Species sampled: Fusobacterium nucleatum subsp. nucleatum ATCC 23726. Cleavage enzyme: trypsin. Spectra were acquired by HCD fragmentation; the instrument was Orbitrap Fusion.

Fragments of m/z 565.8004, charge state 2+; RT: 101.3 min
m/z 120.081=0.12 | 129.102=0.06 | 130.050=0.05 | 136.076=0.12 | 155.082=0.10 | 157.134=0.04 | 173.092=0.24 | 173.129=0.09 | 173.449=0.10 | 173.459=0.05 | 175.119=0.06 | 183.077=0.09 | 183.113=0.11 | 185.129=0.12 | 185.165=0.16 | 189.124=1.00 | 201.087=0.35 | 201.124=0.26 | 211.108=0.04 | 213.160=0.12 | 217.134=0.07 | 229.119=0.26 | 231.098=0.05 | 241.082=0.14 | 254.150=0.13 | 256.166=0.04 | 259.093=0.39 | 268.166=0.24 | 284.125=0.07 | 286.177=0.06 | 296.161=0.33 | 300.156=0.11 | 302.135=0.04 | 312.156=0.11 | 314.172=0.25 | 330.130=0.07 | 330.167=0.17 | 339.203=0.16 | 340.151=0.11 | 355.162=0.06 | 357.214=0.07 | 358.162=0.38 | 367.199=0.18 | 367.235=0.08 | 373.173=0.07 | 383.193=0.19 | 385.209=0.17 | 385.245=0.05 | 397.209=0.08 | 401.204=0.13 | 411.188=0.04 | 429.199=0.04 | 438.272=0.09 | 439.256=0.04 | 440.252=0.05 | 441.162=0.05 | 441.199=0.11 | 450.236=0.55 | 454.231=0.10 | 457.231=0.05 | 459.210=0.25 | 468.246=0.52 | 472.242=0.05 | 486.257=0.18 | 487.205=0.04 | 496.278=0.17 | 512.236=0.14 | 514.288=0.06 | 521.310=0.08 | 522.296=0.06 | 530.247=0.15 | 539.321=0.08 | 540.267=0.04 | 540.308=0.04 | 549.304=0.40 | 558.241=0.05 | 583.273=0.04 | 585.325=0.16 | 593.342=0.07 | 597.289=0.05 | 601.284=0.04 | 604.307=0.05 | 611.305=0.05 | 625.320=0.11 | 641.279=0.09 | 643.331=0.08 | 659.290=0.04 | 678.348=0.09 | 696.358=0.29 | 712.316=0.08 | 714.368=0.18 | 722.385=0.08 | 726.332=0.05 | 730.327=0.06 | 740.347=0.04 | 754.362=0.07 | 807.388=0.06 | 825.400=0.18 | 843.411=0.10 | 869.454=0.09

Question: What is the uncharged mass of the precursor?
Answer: Neutral mass: 1129.586 Da; formula: (m/z − 1.00728) × 2.

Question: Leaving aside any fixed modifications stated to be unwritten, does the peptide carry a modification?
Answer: No, none to report.

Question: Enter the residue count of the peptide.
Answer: It has 11 residues.

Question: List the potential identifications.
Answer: EALATVEEVLG (0.99)

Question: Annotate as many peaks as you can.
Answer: a2 173.092 | b2-H2O 183.077 | y2 189.124 | b2 201.087 | int. ALA 256.166 | a3 286.177 | b3-H2O 296.161 | int. TVE-H2O 312.156 | b3 314.172 | int. TVE 330.167 | int. VEE-H2O 340.151 | a4 357.214 | int. VEE 358.162 | b4-H2O 367.199 | b4 385.209 | int. LATV 385.245 | int. ATVE 401.204 | int. VEEV 457.231 | int. TVEE 459.210 | b5-H2O 468.246 | b5 486.257 | b6 585.325 | b7-H2O 696.358 | b7 714.368 | b8-H2O 825.400 | b8 843.411

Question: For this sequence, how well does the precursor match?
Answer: Using the theoretical m/z of 565.8006, one obtains an error of -0.4 ppm.

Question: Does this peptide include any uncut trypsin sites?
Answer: It has none.

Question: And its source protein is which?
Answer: Large ribosomal subunit protein uL4 (rplD, Q8RIF6), residues 199 to 209.